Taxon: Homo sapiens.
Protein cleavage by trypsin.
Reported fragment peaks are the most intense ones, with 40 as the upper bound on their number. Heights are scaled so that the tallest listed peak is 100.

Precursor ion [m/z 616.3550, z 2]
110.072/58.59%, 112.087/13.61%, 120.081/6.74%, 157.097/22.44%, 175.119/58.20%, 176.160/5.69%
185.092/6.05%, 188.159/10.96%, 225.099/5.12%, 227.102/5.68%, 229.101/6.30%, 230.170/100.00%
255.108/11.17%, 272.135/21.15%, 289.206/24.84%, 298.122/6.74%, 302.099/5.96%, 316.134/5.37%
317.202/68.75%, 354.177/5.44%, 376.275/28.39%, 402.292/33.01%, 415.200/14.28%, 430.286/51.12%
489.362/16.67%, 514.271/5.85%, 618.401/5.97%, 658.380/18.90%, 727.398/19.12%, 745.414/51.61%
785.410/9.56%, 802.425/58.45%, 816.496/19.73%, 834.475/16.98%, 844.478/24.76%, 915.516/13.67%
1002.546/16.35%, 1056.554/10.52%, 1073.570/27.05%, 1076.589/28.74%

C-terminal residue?
Arginine, i.e. R.

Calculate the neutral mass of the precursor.
It is 1230.695 Da, since (m/z − 1.00728) × 2 gives that value.

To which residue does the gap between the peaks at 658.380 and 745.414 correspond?
The difference is 87.034, which corresponds to serine (S), residue mass 87.032.

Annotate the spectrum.
whole tag (230.170), b1 (317.202), y7 (802.425), y1 (175.119), b5 (745.414), b2 (430.286), a2 (402.292), a1 (289.206), b6 (844.478), y2-NH3 (272.135), b5-H2O (727.398), b4 (658.380), PMSV internal (415.200), y8 (915.516), immonium R-NH3 (112.087), PMS-H2O internal (298.122), PM internal (229.101), PMSVV internal (514.271), PMS internal (316.134)

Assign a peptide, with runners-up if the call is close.
[+229.1629]-SLPMSVVNR - almost certain

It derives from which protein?
Ferrochelatase, mitochondrial (FECH, P22830), residues 264 to 272.

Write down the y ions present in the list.
y1, y7 and y8.

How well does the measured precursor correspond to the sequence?
The mass error is -0.2 ppm, as the calculated m/z is 616.3551.